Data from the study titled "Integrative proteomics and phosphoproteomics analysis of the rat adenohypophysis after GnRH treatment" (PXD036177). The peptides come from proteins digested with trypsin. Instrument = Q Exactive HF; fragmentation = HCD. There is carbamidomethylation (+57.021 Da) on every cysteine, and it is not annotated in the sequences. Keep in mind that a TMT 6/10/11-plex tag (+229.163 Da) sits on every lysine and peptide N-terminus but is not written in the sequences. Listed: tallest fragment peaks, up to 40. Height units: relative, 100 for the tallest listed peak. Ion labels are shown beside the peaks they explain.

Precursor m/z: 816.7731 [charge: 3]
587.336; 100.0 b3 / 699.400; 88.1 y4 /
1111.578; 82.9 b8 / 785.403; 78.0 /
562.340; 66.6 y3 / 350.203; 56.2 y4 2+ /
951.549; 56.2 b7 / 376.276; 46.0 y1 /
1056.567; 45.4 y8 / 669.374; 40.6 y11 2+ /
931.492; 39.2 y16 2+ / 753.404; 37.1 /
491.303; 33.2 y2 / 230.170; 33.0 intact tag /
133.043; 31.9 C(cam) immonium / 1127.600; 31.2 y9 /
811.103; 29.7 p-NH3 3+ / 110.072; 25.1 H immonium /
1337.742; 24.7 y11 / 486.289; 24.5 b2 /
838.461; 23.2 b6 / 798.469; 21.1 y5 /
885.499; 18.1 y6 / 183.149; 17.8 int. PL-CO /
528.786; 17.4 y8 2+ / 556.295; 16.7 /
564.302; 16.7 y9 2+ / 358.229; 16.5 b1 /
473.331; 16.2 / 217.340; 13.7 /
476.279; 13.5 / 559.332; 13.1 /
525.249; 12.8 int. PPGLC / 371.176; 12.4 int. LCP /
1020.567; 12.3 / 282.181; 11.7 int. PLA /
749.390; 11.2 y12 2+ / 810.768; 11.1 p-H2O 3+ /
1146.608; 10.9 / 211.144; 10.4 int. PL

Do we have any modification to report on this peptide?
Negative.

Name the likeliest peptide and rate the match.
QQTPPGLCPLAGNSVHADK
Posterior probability: 0.99

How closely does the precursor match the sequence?
Calculation gives m/z 816.7738, hence an error of -0.9 ppm.

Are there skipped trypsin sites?
No missed cleavages.